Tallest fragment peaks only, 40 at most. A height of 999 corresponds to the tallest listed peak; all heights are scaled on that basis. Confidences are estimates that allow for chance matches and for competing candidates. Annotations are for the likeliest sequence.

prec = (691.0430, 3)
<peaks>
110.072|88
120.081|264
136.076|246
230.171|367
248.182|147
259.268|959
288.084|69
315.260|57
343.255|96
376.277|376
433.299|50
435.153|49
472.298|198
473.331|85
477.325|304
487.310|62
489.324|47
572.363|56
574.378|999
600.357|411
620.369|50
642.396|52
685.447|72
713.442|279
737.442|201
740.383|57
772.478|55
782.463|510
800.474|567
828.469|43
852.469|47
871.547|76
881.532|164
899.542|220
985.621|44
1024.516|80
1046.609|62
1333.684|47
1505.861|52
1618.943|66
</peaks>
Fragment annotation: y1+ = 376.277; y2+ = 477.325; y3+ = 574.378; y4+ = 737.442; y5+ = 852.469; y7+ = 1024.516; b1+ = 343.255; b2+ = 472.298; b3+ = 600.357; b4+ = 713.442; b5+ = 800.474; b6+ = 899.542; b7+ = 1046.609; b10+ = 1333.684; b5-H2O+ = 782.463; b6-H2O+ = 881.532; a1+ = 315.260; a3+ = 572.363; a4+ = 685.447; a5+ = 772.478; a6+ = 871.547; int(GN(deam)D) = 288.084; int(FGN(deam)D) = 435.153; Imm-F = 120.081; Imm-Y = 136.076; tag ion = 230.171
Possible sequences:
1. (tmt)-LEQLSVFGN(deam)DYPTK(tmt) as its M+1 isotope [0.90]
Calculated monoisotopic mass: 2069.1087 Da
Source protein: UDP-glucose 4-epimerase (galE, P55180)
Protein's organism: Bacillus subtilis
Precursor neutral mass: 2070.107 Da (M+1 peak)
Order taken from the database: G8-N9

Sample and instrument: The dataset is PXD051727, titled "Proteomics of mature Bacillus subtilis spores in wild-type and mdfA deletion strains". Sample: Bacillus subtilis PY79. Sample conditions: strain: PY79; material: mature spores; extract: high pH reversed-phase peptide fraction; fraction: 4. The digest was prepared with trypsin. Measurements were performed with Orbitrap Fusion as the instrument.